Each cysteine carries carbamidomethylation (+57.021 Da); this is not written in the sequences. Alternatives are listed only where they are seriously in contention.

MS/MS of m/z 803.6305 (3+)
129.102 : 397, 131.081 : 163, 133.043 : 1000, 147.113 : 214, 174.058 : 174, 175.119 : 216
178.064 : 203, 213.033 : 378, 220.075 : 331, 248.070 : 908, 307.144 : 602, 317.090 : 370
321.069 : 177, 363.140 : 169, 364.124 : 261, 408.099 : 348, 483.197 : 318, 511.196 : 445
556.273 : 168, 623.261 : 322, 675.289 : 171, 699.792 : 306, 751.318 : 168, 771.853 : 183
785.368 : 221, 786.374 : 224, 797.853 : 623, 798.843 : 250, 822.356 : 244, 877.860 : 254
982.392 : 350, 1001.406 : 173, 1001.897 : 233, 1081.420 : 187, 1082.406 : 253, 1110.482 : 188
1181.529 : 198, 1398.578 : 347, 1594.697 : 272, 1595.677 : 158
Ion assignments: 147.113 (y1 +K); 307.144 (y2 +C); 623.261 (y5 +GCV); 751.318 (y6 +Q); 822.356 (y7 +A); 982.392 (y8 +C); 1110.482 (y9 +K); 1181.529 (y10 +A); 1398.578 (y12 +GC); 699.792 (y12^2); 1594.697 (y14 +PV); 797.853 (y14^2); 877.860 (y15^2 +C); 1001.406 (y17^2 +SC); 1081.420 (y18^2 +C); 248.070 (b2 +SC); 408.099 (b3 +C); 129.102 (y1-18); 220.075 (a2); 321.069 (internal CC); 133.043 (C(cam) immonium)
Leading candidate: SCCSCCPVGCAKCAQGCVCK
Posterior probability: 99%
Could also be: none found
Mods: only the fixed ones; Formula: C88H149N31O32S8; Mass error: -2.2 ppm; Share of listed intensity explained: 63%; Bond coverage: 13 of 19; Protein: Metallothionein-1E (MT1E, P04732); Protein's organism: Homo sapiens; Observed mass: 2407.870 Da

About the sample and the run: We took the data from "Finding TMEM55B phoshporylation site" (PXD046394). Sampled organism(s): Homo sapiens. Digestion of the proteins employed trypsin. Instrument and fragmentation method: Orbitrap Fusion Lumos, HCD.